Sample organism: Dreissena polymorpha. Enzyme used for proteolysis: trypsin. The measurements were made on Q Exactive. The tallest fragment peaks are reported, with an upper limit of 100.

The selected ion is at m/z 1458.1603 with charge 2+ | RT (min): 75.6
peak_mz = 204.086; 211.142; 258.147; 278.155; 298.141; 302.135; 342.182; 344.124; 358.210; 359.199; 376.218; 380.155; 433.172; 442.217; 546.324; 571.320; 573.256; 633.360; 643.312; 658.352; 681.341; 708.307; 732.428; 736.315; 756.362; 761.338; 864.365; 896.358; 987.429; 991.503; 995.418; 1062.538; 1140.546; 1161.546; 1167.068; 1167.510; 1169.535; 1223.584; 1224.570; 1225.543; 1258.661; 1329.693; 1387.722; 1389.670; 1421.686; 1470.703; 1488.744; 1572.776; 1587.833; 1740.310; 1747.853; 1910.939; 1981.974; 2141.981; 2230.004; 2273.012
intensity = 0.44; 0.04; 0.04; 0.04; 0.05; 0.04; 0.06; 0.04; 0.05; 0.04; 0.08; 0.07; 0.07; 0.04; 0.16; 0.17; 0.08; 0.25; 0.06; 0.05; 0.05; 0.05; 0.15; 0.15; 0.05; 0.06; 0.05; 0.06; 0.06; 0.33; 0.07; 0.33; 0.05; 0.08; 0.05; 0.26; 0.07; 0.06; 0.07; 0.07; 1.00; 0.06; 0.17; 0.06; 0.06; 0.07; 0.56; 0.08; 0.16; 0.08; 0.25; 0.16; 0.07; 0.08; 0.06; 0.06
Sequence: MTEAPLMC[Carbamidomethyl]AYC[Carbamidomethyl]VTEPVAGSDVSGIQTK
Assignment confidence: 0.90
Mods: carbamidomethylation on C8 and carbamidomethylation on C11
Formula: C122H199N31O43S4
Monoisotopic mass: 2914.3221 Da
Mass error: -5.5 ppm
Bonds covered: 16 of 26
Taxon: Dreissena polymorpha
Neutral mass: 2914.306 Da
Peak labels: 211.142 is internal-PL, 298.141 is internal-EAP, 302.135 is internal-TEA, 342.182 is internal-PLM, 344.124 is b3-H2O, 358.210 is y3-H2O, 359.199 is y3-NH3, 376.218 is y3, 433.172 is b4, 546.324 is y5, 633.360 is y6, 643.312 is b6, 732.428 is y7, 736.315 is internal-PLMC[Carbamidomethyl]AY, 987.429 is b9-H2O, 991.503 is y10, 1062.538 is y11, 1258.661 is y13, 1387.722 is y14, 1488.744 is y15, 1587.833 is y16, 1747.853 is y17, 1910.939 is y18, 1981.974 is y19, 2141.981 is y20, 2273.012 is y21